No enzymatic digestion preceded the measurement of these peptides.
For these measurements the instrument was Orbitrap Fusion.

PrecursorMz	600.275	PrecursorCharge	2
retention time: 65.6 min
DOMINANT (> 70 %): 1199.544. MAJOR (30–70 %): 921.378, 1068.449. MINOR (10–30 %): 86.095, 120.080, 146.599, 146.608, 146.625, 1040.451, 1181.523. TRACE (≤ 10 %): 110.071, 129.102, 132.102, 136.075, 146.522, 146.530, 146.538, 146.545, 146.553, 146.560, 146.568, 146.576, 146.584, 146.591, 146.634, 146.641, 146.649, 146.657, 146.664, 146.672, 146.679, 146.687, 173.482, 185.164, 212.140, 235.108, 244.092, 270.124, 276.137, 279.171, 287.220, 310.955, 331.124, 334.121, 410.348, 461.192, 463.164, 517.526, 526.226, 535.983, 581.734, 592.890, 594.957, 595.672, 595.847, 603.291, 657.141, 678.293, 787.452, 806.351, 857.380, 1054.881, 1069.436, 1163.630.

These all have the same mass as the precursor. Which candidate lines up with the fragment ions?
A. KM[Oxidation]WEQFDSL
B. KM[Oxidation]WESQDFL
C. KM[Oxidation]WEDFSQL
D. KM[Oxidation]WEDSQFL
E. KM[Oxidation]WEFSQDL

B
b and y ions with a match: 3 for A, 8 for B, 3 for C, 6 for D and 3 for E.

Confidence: 0.99
Peak identities: precursor (1199.544), b7 (921.378), b8 (1068.449), F immonium (120.080), a8 (1040.451), L/I immonium (86.095), b7-64 (857.380), y2 (279.171), y1 (132.102), b6 (806.351), b7(2+) (461.192), b5 (678.293), internal-M[Oxidation]WE (463.164), b2 (276.137), internal-SQD (331.124), b2-64 (212.140)